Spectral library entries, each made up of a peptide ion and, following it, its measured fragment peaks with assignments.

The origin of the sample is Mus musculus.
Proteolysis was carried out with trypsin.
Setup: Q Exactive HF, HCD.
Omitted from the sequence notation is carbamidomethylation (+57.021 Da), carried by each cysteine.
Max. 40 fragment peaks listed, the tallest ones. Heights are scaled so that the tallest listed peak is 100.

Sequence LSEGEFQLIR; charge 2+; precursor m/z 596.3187
120.08	74	immonium F
129.10	29	?
130.06	10	?
130.09	16	?
136.08	27	?
147.11	18	?
155.12	15	?
159.09	12	?
173.13	57	a2
175.12	91	y1
183.11	29	b2-H2O
187.07	12	int(EG)
187.14	18	?
189.09	21	int(SE-CO)
199.07	11	int(SE-H2O)
199.18	12	?
201.12	43	b2
215.14	16	?
217.08	20	int(SE)
219.15	11	?
229.12	16	?
243.13	15	?
251.15	11	?
276.13	12	int(FQ)
288.20	30	y2
312.15	16	b3-H2O
401.29	29	y3
529.35	23	y4
618.36	13	?
676.41	59	y5
746.40	11	?
747.41	16	?
748.41	20	?
805.45	18	y6
862.48	100	y7
973.51	14	y8-H2O
991.52	65	y8
1060.53	10	y9-H2O
1077.56	14	?
1078.55	78	y9
Match confidence: 99%

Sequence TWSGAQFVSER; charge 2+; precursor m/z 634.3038
120.08	18	immonium F
129.07	28	int(GA)
129.10	35	?
130.06	31	?
130.09	9	?
132.08	26	?
136.08	56	?
147.11	17	?
158.09	6	y1-NH3
159.09	20	immonium W
169.13	30	?
171.08	6	?
173.13	7	?
175.12	39	y1
187.09	25	?
197.13	6	?
201.12	5	?
217.14	15	?
219.11	28	?
219.15	5	?
242.15	18	?
245.13	7	?
259.10	6	?
260.14	60	a2
262.15	9	?
267.12	20	?
288.13	20	b2
373.21	9	?
389.22	9	?
391.19	11	y3
456.32	7	?
490.26	8	y4
637.33	17	y5
765.39	13	y6
836.43	7	y7
859.45	9	?
893.44	23	y8
973.52	7	?
980.48	100	y9
1022.51	6	?
Match confidence: 99%

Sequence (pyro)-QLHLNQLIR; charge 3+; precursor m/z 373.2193
120.08	66	?
129.10	82	?
130.07	16	?
130.09	48	?
136.08	20	?
147.11	100	?
157.13	10	?
158.09	13	y1-NH3
159.09	10	?
167.10	24	?
170.06	9	?
173.13	20	?
175.12	68	y1
183.15	17	?
196.14	19	?
197.13	9	a2
199.18	58	?
217.13	28	?
219.15	9	?
224.14	30	?
227.17	15	?
233.16	9	?
244.16	12	?
245.13	17	?
251.15	10	?
260.20	38	?
271.18	11	y2-NH3
287.01	18	?
288.20	63	y2
304.17	10	?
316.20	9	?
357.07	13	?
361.20	36	?
362.18	25	b3
401.29	17	y3
421.24	9	?
512.32	18	y4-NH3
534.33	9	?
631.38	10	?
700.34	9	b6-NH3
Match confidence: 99%

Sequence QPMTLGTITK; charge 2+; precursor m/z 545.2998
120.08	11	?
129.10	89	y1-H2O
130.09	46	y1-NH3
136.08	13	?
147.11	65	y1
160.08	11	?
175.12	28	?
180.11	18	?
181.10	57	?
187.14	19	int(TL-CO)
205.10	38	int(MT-CO)
207.10	10	?
208.11	54	b2-H2O
209.09	63	b2-NH3
215.08	42	int(MT-H2O)
215.14	15	int(TL)
230.15	25	y2-H2O
233.09	19	int(MT)
248.16	100	y2
254.15	21	int(TLG-H2O)
272.16	14	int(TLG)
340.13	59	b3-NH3
355.20	16	?
361.24	17	y3
373.21	19	int(TLGT)
423.17	42	?
441.18	20	b4-NH3
501.30	13	y5-H2O
519.31	90	y5
536.30	44	p-H2O++
610.30	12	b6-H2O
632.40	51	y6
667.32	12	?
683.35	12	?
693.34	21	?
711.34	57	b7-H2O
733.44	42	y7
796.43	12	?
824.43	34	b8-H2O
864.48	30	y8
Match confidence: 99%

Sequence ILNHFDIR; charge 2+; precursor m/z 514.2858
120.08	16	immonium F
129.10	14	?
130.09	7	?
136.08	6	?
147.11	7	?
157.13	3	?
158.09	4	y1-NH3
175.12	27	y1
199.18	25	a2
219.15	3	?
223.11	3	?
224.11	3	int(NH-CO)
227.17	9	b2
235.08	7	?
244.17	3	?
252.11	9	int(NH)
271.18	5	y2-NH3
288.20	100	y2
344.18	13	y5++
375.17	4	?
382.15	4	?
384.18	4	?
392.69	4	y6-NH3++
400.16	5	int(HFD)
401.20	16	y6++
403.23	6	y3
449.23	5	y7-NH3++
450.28	4	?
457.74	4	y7++
480.15	3	?
497.17	5	?
550.30	13	y4
610.26	5	?
627.28	4	?
687.35	13	y5
740.38	5	b6
784.37	6	y6-NH3
801.40	25	y6
914.48	7	y7
966.56	3	?
Match confidence: 99%